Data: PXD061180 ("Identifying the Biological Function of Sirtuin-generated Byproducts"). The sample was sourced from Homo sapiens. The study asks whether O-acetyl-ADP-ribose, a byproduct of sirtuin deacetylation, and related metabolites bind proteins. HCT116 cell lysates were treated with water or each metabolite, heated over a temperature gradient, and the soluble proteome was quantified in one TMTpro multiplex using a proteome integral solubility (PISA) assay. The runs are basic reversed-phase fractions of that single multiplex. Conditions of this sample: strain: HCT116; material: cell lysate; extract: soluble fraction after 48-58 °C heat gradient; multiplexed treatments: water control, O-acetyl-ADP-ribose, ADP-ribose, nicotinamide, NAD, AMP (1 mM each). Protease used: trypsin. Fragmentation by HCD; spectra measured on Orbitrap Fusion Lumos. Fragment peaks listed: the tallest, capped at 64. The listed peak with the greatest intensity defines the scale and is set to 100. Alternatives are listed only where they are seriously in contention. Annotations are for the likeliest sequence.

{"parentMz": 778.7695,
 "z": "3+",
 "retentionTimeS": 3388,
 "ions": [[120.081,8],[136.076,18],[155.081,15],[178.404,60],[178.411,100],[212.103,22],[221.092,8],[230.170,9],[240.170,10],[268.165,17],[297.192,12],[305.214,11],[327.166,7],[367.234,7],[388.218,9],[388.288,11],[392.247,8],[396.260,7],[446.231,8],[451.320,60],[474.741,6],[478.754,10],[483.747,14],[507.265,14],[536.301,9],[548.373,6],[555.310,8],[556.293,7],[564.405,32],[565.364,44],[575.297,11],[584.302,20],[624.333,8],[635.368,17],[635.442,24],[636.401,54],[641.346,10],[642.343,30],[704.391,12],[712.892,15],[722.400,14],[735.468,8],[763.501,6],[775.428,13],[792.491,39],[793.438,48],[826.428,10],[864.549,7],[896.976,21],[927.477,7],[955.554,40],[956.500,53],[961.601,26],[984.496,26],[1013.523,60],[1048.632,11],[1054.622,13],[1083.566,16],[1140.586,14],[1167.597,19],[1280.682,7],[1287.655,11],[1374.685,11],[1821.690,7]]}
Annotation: 451.320 (y1); 565.364 (y2); 636.401 (y3); 735.468 (y4); 792.491 (y5); 955.554 (y6); 1054.622 (y7); 392.247 (b1); 536.301 (b3); 635.368 (b4); 722.400 (b5); 793.438 (b6); 956.500 (b7); 1013.523 (b8); 1167.597 (b10); 1280.682 (b11); 704.391 (b5-H2O); 775.428 (b6-H2O); 155.081 (int(GP)); 212.103 (int(GPG)); 221.092 (int(YG)); 268.165 (int(PGL)); 367.234 (int(PGLV)); 136.076 (immonium Y); 305.214 (whole tag)
Best candidate: [TMTpro]-SGSVSAYGPGLVYGVANK[TMTpro]
Posterior probability: 99%
Monoisotopic mass: 2333.2876 Da | Explained intensity: 49% | Protein match: Filamin-B (FLNB, O75369) | Position in protein: 1821-1838 | Species: Homo sapiens | Measured neutral mass: 2333.287 Da | Specificity: one end was not made by the enzyme